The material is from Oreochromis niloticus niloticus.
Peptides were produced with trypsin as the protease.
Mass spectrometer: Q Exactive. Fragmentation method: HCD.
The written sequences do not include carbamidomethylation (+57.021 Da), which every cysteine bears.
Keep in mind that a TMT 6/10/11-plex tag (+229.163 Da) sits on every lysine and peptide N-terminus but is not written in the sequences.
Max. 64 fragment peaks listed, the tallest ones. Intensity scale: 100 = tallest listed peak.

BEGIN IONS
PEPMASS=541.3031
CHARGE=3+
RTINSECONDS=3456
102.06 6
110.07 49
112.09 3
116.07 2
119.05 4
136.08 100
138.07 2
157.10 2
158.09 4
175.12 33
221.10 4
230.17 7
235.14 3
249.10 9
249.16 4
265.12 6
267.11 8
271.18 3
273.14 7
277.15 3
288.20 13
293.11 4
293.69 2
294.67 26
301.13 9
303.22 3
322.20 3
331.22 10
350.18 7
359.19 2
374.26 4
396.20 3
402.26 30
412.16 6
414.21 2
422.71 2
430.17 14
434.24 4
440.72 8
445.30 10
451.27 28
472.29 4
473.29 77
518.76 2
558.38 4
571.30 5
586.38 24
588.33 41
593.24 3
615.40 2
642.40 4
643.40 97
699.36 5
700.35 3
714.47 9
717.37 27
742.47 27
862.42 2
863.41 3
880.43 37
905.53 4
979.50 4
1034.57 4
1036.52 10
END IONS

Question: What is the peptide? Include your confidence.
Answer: TAALGVYEHYLR
P(correct): 99%
Other candidates: none close

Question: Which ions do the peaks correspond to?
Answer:
102.06  imm E
110.07  imm H
112.09  imm R-17
136.08  imm Y
157.10  int(GV)
158.09  y1-17
175.12  y1
230.17  cleaved tag
249.10  int(EH-18)
249.16  int(YL-28)
265.12  int(YE-28)
267.11  int(EH)
271.18  y2-17
273.14  int(HY-28)
277.15  int(YL)
288.20  y2
293.11  int(YE)
294.67  y4^2
301.13  int(HY)
303.22  a1
331.22  b1
350.18  y5-18^2
359.19  y5^2
374.26  a2
402.26  b2
412.16  int(YEH-18)
414.21  int(HYL)
430.17  int(YEH)
434.24  y3-17
440.72  y6^2
445.30  a3
451.27  y3
473.29  b3
518.76  y8^2
558.38  a4
571.30  y4-17
586.38  b4
588.33  y4
593.24  int(YEHY)
615.40  a5
643.40  b5
699.36  y5-18
714.47  a6
717.37  y5
742.47  b6
862.42  y6-18
863.41  y6-17
880.43  y6
905.53  b7
979.50  y7
1034.57  b8
1036.52  y8

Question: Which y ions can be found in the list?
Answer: y1, y2, y3, y4, y5, y6, y7 and y8.